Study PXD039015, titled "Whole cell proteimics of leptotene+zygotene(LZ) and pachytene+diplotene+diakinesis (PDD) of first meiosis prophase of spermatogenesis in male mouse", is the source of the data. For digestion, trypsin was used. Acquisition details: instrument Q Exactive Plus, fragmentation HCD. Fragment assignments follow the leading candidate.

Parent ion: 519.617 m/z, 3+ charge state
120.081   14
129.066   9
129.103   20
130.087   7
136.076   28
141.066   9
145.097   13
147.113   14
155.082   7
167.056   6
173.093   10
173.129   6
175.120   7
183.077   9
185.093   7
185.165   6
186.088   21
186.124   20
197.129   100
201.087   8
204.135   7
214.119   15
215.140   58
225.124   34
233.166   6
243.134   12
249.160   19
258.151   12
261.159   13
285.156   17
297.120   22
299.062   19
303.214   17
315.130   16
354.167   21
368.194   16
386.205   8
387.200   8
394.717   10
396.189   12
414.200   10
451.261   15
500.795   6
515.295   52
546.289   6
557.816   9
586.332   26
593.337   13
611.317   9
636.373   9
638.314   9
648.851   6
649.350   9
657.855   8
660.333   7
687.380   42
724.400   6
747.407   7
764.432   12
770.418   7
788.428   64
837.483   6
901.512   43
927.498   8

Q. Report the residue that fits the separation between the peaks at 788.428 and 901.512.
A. It works out to 113.084, which fits leucine or isoleucine (L/I) (residue mass 113.084).

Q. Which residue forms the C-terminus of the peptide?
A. K, that is, lysine.

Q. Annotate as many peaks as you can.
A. y1 +K (147.113), y2 +R (303.214), y4 +PD (515.295), y4(2+) (258.151), y5 +A (586.332), y6 +T (687.380), y7 +T (788.428), y7(2+) (394.717), y8 +L (901.512), y8(2+) (451.261), y9(2+) +V (500.795), y10(2+) +N (557.816), y11(2+) +A (593.337), y12(2+) +E (657.855), b2 +EL (243.134), y1-H2O (129.103), y1-NH3 (130.087), y5-NH3(2+) (285.156), y7-H2O (770.418), y7-NH3(2+) (386.205), y12-H2O(2+) (648.851), b2-H2O (225.124), b3-H2O (354.167), b6-H2O (638.314), a2 (215.140), int TA-CO (145.097), int TA-H2O (155.082), int TA (173.093), int EA-H2O (183.077), int AN (186.088), int NV-CO (186.124), int EA (201.087), int NV (214.119), int EAN-H2O (297.120), int EAN (315.130), int EANV (414.200), y12-H2O(2+) M+1 (649.350)

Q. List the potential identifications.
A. ELEANVLTTAPDRK
Chance of being right: 0.99

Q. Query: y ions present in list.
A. y1, y2, y4, y5, y6, y7, y8, y9, y10, y11 and y12.